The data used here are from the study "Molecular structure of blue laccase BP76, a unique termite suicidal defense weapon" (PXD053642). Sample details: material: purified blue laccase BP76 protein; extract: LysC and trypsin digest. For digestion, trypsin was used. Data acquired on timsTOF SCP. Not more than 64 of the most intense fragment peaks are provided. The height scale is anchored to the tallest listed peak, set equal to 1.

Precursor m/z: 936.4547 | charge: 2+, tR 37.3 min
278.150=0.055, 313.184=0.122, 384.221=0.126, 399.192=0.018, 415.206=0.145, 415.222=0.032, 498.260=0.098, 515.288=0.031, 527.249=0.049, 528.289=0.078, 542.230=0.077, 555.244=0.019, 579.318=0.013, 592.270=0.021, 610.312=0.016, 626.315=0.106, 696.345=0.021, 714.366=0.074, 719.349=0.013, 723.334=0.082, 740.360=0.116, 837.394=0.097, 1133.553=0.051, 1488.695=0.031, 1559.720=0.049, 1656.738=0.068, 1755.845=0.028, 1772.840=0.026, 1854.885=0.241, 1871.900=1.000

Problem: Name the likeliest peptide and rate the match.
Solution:
  VVNANQNPGTYWIHMK (0.99)

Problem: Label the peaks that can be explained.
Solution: y2 278.15 | b3 313.18 | b4 384.22 | internal VNAN 399.19 | y3 415.21 | b5 498.26 | y4 528.29 | b6 626.32 | y5 714.37 | b7-NH3 723.33 | b7 740.36 | y14++ 837.39 | y12 1488.70 | y13 1559.72 | y14-NH3 1656.74 | y15 1772.84 | parent 1871.90

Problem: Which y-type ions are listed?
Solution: y2, y3, y4, y5, y12, y13, y14 and y15.